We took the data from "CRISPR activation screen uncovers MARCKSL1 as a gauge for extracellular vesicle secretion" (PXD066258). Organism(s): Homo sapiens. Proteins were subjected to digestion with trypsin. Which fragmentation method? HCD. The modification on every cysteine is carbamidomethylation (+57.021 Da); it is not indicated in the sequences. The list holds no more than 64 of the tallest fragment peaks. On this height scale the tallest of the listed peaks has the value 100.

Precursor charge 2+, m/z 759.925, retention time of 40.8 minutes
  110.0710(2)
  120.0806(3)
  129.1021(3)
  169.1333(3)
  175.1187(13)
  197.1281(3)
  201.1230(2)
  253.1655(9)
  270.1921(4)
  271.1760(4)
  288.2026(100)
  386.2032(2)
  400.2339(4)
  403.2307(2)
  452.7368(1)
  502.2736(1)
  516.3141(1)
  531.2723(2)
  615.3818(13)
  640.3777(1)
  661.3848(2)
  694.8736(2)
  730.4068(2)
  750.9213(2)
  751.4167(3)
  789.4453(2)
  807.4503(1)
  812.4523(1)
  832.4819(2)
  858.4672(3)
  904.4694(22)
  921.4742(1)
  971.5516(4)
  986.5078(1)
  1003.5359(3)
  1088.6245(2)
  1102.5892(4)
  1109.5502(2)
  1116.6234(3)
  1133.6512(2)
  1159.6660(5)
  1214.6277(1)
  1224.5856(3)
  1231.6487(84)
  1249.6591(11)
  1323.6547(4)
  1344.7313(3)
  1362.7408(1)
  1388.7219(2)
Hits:
#1 IRFMLQDVIDLR, low
#2 IRFMLQDVLDLR, low
I/L variants: identical fragment masses.
Identified fragments, taking the likeliest candidate:
  110.0710(2) = unassigned
  120.0806(3) = immonium F
  129.1021(3) = unassigned
  169.1333(3) = unassigned
  175.1187(13) = y1
  197.1281(3) = unassigned
  201.1230(2) = unassigned
  253.1655(9) = b2-NH3
  270.1921(4) = b2
  271.1760(4) = y2-NH3
  288.2026(100) = y2
  386.2032(2) = y3-NH3
  400.2339(4) = b3-NH3
  403.2307(2) = y3
  452.7368(1) = b7²⁺
  502.2736(1) = b8²⁺
  516.3141(1) = y4
  531.2723(2) = b4-NH3
  615.3818(13) = y5
  640.3777(1) = unassigned
  661.3848(2) = b5
  694.8736(2) = y11-NH3²⁺
  730.4068(2) = y6
  750.9213(2) = parent-H2O²⁺
  751.4167(3) = parent-NH3²⁺
  789.4453(2) = b6
  807.4503(1) = unassigned
  812.4523(1) = unassigned
  832.4819(2) = unassigned
  858.4672(3) = y7
  904.4694(22) = b7
  921.4742(1) = unassigned
  971.5516(4) = y8
  986.5078(1) = b8-NH3
  1003.5359(3) = b8
  1088.6245(2) = a9
  1102.5892(4) = y9
  1109.5502(2) = unassigned
  1116.6234(3) = b9
  1133.6512(2) = unassigned
  1159.6660(5) = unassigned
  1214.6277(1) = b10-NH3
  1224.5856(3) = unassigned
  1231.6487(84) = b10
  1249.6591(11) = y10
  1323.6547(4) = unassigned
  1344.7313(3) = b11
  1362.7408(1) = unassigned
  1388.7219(2) = y11-NH3